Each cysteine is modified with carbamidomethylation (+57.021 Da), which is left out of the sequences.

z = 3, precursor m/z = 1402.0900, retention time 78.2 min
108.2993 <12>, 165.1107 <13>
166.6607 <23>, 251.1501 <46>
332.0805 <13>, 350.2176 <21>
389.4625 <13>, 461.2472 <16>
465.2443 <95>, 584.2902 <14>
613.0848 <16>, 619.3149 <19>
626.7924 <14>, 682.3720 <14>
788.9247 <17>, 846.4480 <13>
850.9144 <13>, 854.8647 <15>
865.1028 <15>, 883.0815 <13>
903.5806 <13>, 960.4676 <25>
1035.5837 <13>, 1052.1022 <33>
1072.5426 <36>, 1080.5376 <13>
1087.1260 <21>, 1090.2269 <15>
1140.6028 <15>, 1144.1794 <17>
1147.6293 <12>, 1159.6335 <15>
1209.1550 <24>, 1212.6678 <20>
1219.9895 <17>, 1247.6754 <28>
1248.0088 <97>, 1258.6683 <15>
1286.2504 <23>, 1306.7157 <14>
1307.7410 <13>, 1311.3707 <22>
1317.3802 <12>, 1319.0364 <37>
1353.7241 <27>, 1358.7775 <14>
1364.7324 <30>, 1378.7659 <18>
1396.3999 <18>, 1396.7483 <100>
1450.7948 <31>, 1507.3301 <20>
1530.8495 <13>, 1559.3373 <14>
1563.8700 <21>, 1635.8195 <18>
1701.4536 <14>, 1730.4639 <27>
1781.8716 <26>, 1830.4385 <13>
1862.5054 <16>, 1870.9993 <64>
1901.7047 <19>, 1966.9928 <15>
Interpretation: LHVDPENFKLLGNVLVTVLAIHFGKEFTPEVQASWQK
Confidence in the match: strong, 90%
Modified residues: none | Molecular formula: C197H303N49O53 | Calculated mass: 4203.2521 Da | Precursor error: -0.9 ppm | Matched intensity: 26% | Cleavages seen: 13 of 36 | Order taken from the database: L1-H2, P5-K9, N13-V14, L15-A20, I21-H22, F23-T28, P29-E30, V31-Q32, A33-S34, W35-K37
Labelled peaks: y3 (461.2472), y5 (619.3149), y7 (846.4480), y9 (1072.5426), y15 (1781.8716), b2 (251.1501), b3 (350.2176), b4 (465.2443), b9 (1080.5376), b11 (1306.7157), b12++ (682.3720), b14++ (788.9247), b20++ (1087.1260), b27-H2O++ (1507.3301), parent-NH3+++ (1396.3999)

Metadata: The sample was obtained from Homo sapiens. Experimental condition: clinical group: histologically normal; time: fetal; material: liver; extract: SDS-PAGE gel protein fractionation; method: gel fractionation, LTQ Orbitrap Velos; fraction: 26. Digest: trypsin. Ions fragmented via HCD.